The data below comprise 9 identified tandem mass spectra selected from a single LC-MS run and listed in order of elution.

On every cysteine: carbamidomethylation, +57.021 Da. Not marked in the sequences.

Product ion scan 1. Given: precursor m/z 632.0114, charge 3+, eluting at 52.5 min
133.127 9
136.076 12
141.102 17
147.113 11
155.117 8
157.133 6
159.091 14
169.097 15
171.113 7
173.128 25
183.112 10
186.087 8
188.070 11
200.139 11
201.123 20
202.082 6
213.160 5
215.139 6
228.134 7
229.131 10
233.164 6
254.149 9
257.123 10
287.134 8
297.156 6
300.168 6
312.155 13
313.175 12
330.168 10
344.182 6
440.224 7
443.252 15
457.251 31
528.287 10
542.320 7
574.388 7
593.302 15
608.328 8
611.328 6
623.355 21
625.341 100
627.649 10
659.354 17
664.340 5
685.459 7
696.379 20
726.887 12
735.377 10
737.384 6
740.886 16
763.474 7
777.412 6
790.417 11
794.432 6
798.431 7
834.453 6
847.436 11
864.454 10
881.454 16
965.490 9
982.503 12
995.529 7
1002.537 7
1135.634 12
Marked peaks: int. AP-CO = 141.102, int. AP = 169.097, a2 = 173.128, b2-H2O = 183.112, int. GQ = 186.087, int. VQ-CO = 200.139, b2 = 201.123, int. LV = 213.160, int. LT = 215.139, int. VQ = 228.134, y4^2 = 229.131, int. QQ = 257.123, int. TGQ = 287.134, int. QAP = 297.156, b3-H2O = 312.155, y6^2 = 313.175, b3 = 330.168, int. TEL = 344.182, y4-NH3 = 440.224, b4 = 443.252, y4 = 457.251, y5 = 528.287, b5 = 542.320, y6 = 625.341, y7 = 696.379, b7 = 798.431, y9 = 881.454, y10-NH3 = 965.490, y10 = 982.503, b9-NH3 = 995.529
Matches:
#1 VTELVQQLTGQAPAPGQR via the M+1 peak (fairly confident)
Intensity explained: 58%
Backbone bonds with an ion: 11 of 17
Taxon: Homo sapiens
Order not shown by the fragments: V1-T2, G10-Q11, P15-R18

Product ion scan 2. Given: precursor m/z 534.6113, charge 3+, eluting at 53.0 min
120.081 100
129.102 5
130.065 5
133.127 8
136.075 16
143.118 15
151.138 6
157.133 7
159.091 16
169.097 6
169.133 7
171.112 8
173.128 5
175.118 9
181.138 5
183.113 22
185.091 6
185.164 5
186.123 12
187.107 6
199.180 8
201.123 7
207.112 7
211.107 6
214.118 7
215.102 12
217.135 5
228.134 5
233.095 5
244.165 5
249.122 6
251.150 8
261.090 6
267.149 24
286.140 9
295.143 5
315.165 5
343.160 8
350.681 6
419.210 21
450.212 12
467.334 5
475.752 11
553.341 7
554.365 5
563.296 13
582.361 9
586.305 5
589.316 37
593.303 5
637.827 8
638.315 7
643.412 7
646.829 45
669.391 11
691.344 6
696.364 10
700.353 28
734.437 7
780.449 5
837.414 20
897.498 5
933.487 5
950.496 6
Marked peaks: y1 = 175.118, a2 = 183.113, b2 = 211.107, int. GGI = 228.134, int. DGGI = 343.160, y6^2 = 350.681, y7^2 = 419.210, y4 = 450.212, y8^2 = 475.752, y5 = 563.296, y11^2 = 589.316, y12-H2O^2 = 637.827, y12-NH3^2 = 638.315, y12^2 = 646.829, y13^2 = 696.364, y6 = 700.353, y7 = 837.414, y8 = 950.496
Matches:
#1 (pyro)-QVVDGGIIHHISGMR (confident)
Intensity explained: 38%
Backbone bonds with an ion: 9 of 14
Taxon: Homo sapiens
Order not shown by the fragments: Q1-V2, G5-I7, S12-M14

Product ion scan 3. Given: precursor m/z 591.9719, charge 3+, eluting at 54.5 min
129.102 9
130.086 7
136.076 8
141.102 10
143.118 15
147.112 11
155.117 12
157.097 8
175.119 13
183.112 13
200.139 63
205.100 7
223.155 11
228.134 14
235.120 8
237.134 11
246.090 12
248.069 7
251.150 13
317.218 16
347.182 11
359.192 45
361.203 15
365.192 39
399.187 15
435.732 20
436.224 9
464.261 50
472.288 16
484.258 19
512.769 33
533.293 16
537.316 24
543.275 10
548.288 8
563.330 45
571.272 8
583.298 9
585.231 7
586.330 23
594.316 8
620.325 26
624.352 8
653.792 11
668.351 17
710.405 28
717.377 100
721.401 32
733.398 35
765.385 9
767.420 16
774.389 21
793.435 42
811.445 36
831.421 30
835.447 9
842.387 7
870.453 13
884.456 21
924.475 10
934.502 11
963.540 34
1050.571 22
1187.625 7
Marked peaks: y1-H2O = 129.102, y1-NH3 = 130.086, y1 = 147.112, a2 = 200.139, int. LH-CO = 223.155, b2 = 228.134, int. HV = 237.134, int. MN = 246.090, int. LH = 251.150, y3 = 317.218, b3-H2O = 347.182, y7^2 = 359.192, b3 = 365.192, b4 = 464.261, y5 = 533.293, b5 = 563.330, int. PSSEGL = 571.272, y6 = 620.325, y7 = 717.377, b7-H2O = 793.435, b7 = 811.445, y8 = 831.421, b8-H2O = 924.475
Matches:
#1 NLHVVFTMNPSSEGLK via the M+1 peak (fairly confident)
Intensity explained: 50%
Backbone bonds with an ion: 11 of 15
Taxon: Homo sapiens
Order not shown by the fragments: N1-L2, F6-T7, S12-E13, G14-L15

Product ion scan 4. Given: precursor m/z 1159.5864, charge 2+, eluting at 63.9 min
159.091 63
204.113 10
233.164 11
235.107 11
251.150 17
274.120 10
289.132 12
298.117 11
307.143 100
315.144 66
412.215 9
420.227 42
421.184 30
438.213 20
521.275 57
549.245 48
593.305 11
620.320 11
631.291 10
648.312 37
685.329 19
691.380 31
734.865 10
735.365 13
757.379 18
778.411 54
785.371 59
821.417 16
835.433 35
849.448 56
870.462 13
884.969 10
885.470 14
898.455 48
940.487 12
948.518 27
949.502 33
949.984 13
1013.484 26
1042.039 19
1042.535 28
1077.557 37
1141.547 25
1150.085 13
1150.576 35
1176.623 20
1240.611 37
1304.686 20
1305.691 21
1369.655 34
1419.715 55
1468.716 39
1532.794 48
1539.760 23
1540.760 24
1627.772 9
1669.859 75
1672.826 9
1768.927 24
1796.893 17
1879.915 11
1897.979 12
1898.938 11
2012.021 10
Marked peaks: W immonium = 159.091, b2 = 235.107, int. HL = 251.150, int. LC = 274.120, y2-H2O = 289.132, y2 = 307.143, int. WQ = 315.144, y3 = 420.227, b3 = 421.184, y4 = 521.275, b4 = 549.245, a5 = 620.320, b5-NH3 = 631.291, b5 = 648.312, b11^2 = 685.329, y6 = 691.380, b12^2 = 734.865, b12^2 13C = 735.365, a6 = 757.379, y7 = 778.411, b6 = 785.371, y15^2 = 835.433, y8 = 849.448, a7 = 870.462, y16^2 = 884.969, y16^2 13C = 885.470, b7 = 898.455, y9 = 948.518, b8 = 1013.484, y18^2 = 1042.039, y18^2 13C = 1042.535, y10 = 1077.557, b9 = 1141.547, p-H2O^2 = 1150.085, p-NH3^2 = 1150.576, y11 = 1176.623, b10 = 1240.611, y12 = 1304.686, y12 13C = 1305.691, b11 = 1369.655, y13 = 1419.715, b12 = 1468.716, y14 = 1532.794, b13 = 1539.760, b13 13C = 1540.760, y15 = 1669.859, y16 = 1768.927, b16 = 1796.893, b17-H2O = 1879.915
Matches:
#1 AYWQVHLDQVEVASGLTLCK via the M+1 peak (fairly confident)
Intensity explained: 89%
Backbone bonds with an ion: 16 of 19
Taxon: Homo sapiens
Order not shown by the fragments: A1-Y2, G15-L16, C19-K20

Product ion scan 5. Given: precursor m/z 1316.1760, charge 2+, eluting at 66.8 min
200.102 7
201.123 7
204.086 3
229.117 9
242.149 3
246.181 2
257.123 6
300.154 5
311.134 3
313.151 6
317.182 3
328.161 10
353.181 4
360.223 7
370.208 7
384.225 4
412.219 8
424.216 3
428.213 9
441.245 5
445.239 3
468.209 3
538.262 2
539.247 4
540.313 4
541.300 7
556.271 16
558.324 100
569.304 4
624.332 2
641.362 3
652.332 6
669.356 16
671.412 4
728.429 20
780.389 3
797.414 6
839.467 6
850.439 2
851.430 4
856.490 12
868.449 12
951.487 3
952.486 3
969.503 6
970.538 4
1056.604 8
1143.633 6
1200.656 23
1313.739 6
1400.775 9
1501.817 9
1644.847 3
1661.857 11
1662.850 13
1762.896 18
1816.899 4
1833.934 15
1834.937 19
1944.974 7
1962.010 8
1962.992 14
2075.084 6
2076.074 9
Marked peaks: int. AQ = 200.102, a2 = 201.123, b2 = 229.117, int. QL = 242.149, y2 = 246.181, int. QQ = 257.123, b3 = 300.154, int. PTN = 313.151, int. AQQ = 328.161, y3 = 360.223, int. QQL = 370.208, int. PTNV = 412.219, b4 = 428.213, int. IAQQ = 441.245, b5-H2O = 538.262, b5-NH3 = 539.247, y5-H2O = 540.313, y5-NH3 = 541.300, b5 = 556.271, y5 = 558.324, a6 = 641.362, b6-NH3 = 652.332, b6 = 669.356, y6 = 671.412, y7 = 728.429, b7-NH3 = 780.389, b7 = 797.414, y8-NH3 = 839.467, b8-H2O = 850.439, b8-NH3 = 851.430, y8 = 856.490, b8 = 868.449, b9-H2O = 951.487, b9-H2O 13C = 952.486, b9 = 969.503, y10 = 1056.604, y11 = 1143.633, y12 = 1200.656, y13 = 1313.739, y14 = 1400.775, y15 = 1501.817, y16 = 1661.857, y16 13C = 1662.850, y17 = 1762.896, y18-NH3 = 1816.899, y18 = 1833.934, y18 13C = 1834.937, y19-NH3 = 1944.974, y20 = 2075.084, y20 13C = 2076.074
Matches:
#1 DIAQQLQATCTSLGSSIQGLPTNVK via the M+1 peak (fairly confident)
Intensity explained: 89%
Backbone bonds with an ion: 20 of 24
Taxon: Homo sapiens
Order not shown by the fragments: D1-I2, S16-I17, P21-T22, V24-K25

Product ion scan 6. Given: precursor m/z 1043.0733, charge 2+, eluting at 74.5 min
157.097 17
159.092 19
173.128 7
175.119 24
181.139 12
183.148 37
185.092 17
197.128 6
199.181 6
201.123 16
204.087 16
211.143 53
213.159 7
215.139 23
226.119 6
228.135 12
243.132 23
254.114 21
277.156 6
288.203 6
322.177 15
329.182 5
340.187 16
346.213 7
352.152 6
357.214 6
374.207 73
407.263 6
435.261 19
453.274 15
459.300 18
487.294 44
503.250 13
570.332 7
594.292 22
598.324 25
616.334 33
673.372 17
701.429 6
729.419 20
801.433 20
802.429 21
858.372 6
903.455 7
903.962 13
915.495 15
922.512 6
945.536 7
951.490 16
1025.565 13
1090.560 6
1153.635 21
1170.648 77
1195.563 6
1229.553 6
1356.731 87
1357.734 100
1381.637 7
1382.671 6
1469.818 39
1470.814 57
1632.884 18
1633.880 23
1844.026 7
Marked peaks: W immonium = 159.092, y1 = 175.119, a2 = 215.139, b2 = 243.132, y2 = 288.203, b3-H2O = 322.177, b3 = 340.187, int. PLY = 374.207, b4-H2O = 435.261, b4 = 453.274, int. LPLY = 487.294, b5-H2O = 598.324, b5 = 616.334, int. PLYLW = 673.372, a6 = 701.429, b6 = 729.419, int. PLYLWQ = 801.433, b7 = 915.495, y9 = 945.536, y11-NH3 = 1153.635, y11 = 1170.648, y12 = 1356.731, y12 13C = 1357.734, y13 = 1469.818, y13 13C = 1470.814, y14 = 1632.884, y14 13C = 1633.880
Matches:
#1 ELPLYLWQPSASEIAVIR (confident)
Intensity explained: 65%
Backbone bonds with an ion: 9 of 17
Taxon: Homo sapiens
Order not shown by the fragments: E1-L2, Q8-P9, S10-V16

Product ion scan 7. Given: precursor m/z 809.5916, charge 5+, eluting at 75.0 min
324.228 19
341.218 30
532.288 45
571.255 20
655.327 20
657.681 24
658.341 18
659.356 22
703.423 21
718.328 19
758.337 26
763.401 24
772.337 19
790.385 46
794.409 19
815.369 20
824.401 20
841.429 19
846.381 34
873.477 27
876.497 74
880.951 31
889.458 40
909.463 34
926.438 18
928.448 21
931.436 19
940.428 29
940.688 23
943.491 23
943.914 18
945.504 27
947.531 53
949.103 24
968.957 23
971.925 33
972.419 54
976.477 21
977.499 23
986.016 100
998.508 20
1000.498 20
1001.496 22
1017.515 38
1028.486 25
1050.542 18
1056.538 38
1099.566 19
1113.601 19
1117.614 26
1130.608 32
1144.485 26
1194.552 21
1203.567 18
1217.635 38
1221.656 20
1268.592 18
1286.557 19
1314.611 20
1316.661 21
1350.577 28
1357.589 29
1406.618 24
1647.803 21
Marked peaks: int. PIL = 324.228, int. LQV = 341.218, int. PILTDD = 655.327, y17^3 = 657.681, b13^2 = 772.337, y6 = 790.385, y14^2 = 824.401, y15^2 = 880.951, y7 = 889.458, y17-NH3^2 = 977.499, y17^2 = 986.016, y8-NH3 = 1000.498, y8-NH3 13C = 1001.496, y8 = 1017.515, y9 = 1130.608, y10 = 1217.635, b11 = 1286.557, b12 = 1357.589, y14 = 1647.803
Matches:
#1 VNPSQTHNNMYAWGQESGAPILTDDVSLQVFMDHLK via the M+1 peak (fairly confident)
Intensity explained: 34%
Backbone bonds with an ion: 11 of 35
Taxon: Homo sapiens
Order not shown by the fragments: V1-Y11, G14-A19, P20-I21, T23-V26, F31-K36

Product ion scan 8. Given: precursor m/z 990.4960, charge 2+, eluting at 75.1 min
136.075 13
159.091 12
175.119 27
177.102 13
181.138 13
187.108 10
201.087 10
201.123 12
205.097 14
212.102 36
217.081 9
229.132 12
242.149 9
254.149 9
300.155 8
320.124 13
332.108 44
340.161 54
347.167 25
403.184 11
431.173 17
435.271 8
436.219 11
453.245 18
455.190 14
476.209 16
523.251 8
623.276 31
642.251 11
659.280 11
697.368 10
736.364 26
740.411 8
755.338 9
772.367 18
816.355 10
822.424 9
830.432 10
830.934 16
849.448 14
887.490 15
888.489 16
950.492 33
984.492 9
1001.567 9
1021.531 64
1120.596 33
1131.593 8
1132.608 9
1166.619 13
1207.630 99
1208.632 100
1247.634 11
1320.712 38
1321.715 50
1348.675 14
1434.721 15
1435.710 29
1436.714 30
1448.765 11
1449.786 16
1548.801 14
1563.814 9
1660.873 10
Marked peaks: y1 = 175.119, a2 = 177.102, int. SV = 187.108, int. LS = 201.123, b2 = 205.097, int. PN = 212.102, int. QL = 242.149, b3 = 320.124, int. PNQ = 340.161, y3 = 347.167, int. PNQL = 453.245, int. DPNQ = 455.190, y4 = 476.209, y5 = 623.276, b6-NH3 = 642.251, b6 = 659.280, y6 = 736.364, b7-NH3 = 755.338, b7 = 772.367, y15^2 = 830.432, y15^2 13C = 830.934, y7 = 849.448, y8 = 950.492, y9 = 1021.531, y10 = 1120.596, y11 = 1207.630, y11 13C = 1208.632, y12 = 1320.712, y12 13C = 1321.715, y13 = 1448.765
Matches:
#1 GFDPNQLSVATLLFEGDR via the M+1 peak (fairly confident)
Intensity explained: 65%
Backbone bonds with an ion: 14 of 17
Taxon: Homo sapiens
Order not shown by the fragments: G1-F2, P4-N5, G16-D17

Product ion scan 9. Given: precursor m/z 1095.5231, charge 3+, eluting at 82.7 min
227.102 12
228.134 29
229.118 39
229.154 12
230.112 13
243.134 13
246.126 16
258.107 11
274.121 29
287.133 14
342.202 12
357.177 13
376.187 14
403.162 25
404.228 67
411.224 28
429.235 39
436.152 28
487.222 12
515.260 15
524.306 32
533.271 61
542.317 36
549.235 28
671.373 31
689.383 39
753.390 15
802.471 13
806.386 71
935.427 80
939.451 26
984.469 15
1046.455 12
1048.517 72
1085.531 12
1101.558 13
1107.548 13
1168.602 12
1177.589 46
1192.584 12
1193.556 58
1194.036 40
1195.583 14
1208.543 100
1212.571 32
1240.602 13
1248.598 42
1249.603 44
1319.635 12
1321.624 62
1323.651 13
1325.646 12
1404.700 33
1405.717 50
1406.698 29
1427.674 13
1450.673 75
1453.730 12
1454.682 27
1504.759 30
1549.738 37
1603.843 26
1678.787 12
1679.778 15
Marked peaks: int. LD = 229.118, int. ATG = 230.112, int. EL = 243.134, int. LC-CO = 246.126, int. QE = 258.107, int. LC = 274.121, int. TGQ = 287.133, int. LLD = 342.202, int. QEV = 357.177, int. DLF = 376.187, int. ELC = 403.162, y3 = 404.228, b4-H2O = 411.224, b4 = 429.235, y4-H2O = 515.260, b5-H2O = 524.306, y4 = 533.271, b5 = 542.317, b6-H2O = 671.373, b6 = 689.383, b7 = 802.471, y6 = 806.386, y7 = 935.427, y8 = 1048.517, b10 = 1177.589, y9 = 1208.543, y10 = 1321.624, y11 = 1450.673, y12 = 1549.738, y13 = 1678.787, y13 13C = 1679.778
Matches:
#1 SLLDLFLDMEAATGQEVELCLECIEWAK via the M+1 peak (fairly confident)
Intensity explained: 60%
Backbone bonds with an ion: 15 of 27
Taxon: Homo sapiens
Order not shown by the fragments: S1-D4, D8-E10, A11-Q15, C23-I24, W26-K28

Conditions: Material from Homo sapiens was analysed. Sample conditions: strain: HCA2-hTert; material: primary fibroblasts; genotype: ATG5 knockout; treatment: heavy SILAC labeling (13C6 Arg, 13C6 Lys); time: 4 days of labeling; medium: SILAC MEM with 15% dialyzed FBS; setting: confluent quiescent culture; fraction: 6. Protein digestion was performed with trypsin. The experiment used HCD for fragmentation.